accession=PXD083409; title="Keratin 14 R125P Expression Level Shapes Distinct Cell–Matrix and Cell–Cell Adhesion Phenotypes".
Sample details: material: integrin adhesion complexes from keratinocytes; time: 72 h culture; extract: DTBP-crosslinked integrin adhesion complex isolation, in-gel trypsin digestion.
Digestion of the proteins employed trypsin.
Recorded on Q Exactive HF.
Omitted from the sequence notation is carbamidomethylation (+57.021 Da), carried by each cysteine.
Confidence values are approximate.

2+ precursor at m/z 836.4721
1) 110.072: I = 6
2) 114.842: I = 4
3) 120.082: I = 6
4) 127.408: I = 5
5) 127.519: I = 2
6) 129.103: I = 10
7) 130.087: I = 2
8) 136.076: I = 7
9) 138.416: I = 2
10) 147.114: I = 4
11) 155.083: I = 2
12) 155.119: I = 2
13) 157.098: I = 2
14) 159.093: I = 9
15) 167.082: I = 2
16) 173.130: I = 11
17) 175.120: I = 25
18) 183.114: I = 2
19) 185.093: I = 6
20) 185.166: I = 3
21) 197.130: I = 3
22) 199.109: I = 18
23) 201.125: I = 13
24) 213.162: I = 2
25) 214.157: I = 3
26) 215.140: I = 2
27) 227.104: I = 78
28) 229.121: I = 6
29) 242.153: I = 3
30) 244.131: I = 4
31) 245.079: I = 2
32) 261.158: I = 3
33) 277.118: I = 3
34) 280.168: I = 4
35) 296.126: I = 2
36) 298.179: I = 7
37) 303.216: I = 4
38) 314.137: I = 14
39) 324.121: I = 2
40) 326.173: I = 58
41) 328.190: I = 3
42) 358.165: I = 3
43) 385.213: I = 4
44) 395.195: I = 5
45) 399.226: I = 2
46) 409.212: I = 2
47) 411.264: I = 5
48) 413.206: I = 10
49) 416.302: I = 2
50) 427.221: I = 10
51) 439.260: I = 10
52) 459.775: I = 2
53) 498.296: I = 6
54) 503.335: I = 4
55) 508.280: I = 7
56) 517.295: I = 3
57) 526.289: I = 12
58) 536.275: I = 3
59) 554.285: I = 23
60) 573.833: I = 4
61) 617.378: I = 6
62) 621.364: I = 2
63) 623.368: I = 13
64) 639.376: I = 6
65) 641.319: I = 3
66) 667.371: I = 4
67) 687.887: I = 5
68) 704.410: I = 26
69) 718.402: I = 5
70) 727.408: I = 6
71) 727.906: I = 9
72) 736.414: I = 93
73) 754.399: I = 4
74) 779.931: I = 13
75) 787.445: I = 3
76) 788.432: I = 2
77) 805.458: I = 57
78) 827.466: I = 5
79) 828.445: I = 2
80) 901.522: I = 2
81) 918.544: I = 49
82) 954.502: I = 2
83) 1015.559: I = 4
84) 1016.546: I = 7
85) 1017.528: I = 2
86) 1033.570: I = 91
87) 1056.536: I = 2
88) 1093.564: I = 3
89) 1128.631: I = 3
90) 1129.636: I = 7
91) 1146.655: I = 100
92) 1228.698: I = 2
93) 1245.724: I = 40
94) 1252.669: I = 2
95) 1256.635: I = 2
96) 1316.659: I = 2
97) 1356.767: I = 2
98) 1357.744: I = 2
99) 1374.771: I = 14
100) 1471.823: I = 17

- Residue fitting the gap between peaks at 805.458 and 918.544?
  Delta = 113.086; match: leucine or isoleucine (L/I) (residue mass 113.084).

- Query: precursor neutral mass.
  In daltons, 1670.930, from (m/z − 1.00728) × 2.

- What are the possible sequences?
  LSPEVLDLTSNSLKR
Reliability: 99%
Next best: none close

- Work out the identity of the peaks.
  y1	175.12
y2	303.22
y3	416.30
y4	503.34
y5	617.38
y6	704.41
y7	805.46
y8	918.54
y8^2	459.78
y9	1033.57
y10	1146.66
y10^2	573.83
y11	1245.72
y11^2	623.37
y12	1374.77
y12^2	687.89
y13	1471.82
y13^2	736.41
y14^2	779.93
b2	201.13
b3	298.18
b4	427.22
b5	526.29
b6	639.38
b7	754.40
b12	1256.64
y7-H2O	787.45
y7-NH3	788.43
y8-NH3	901.52
y9-H2O	1015.56
y9-NH3	1016.55
y10-NH3	1129.64
y11-NH3	1228.70
y12-H2O	1356.77
y12-NH3	1357.74
y13-H2O^2	727.41
y13-NH3^2	727.91
b2-H2O	183.11
b3-H2O	280.17
b4-H2O	409.21
b5-H2O	508.28
b6-H2O	621.36
a2	173.13
a4	399.23
a5	498.30
p-H2O^2	827.47
int SP-CO	157.10
int SP-H2O	167.08
int SP	185.09
int VL-CO	185.17
int LT-H2O	197.13
int PE-CO	199.11
int VL	213.16
int LT	215.14
int PE	227.10
int EV	229.12
int SPE-H2O	296.13
int SPE	314.14
int PEV	326.17
int VLD	328.19
int SPEV	413.21
int PEVL	439.26
int PEVLD	554.29
int PEVLDL	667.37

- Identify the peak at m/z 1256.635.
  m/z 1256.635 represents b12, namely the first 12 residues (LSPEVLDLTSNS), charge 1+.

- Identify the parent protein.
  Laminin subunit alpha-3 (LAMA3, Q16787), residues 2906 to 2920.

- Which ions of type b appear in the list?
  b2, b3, b4, b5, b6, b7 and b12.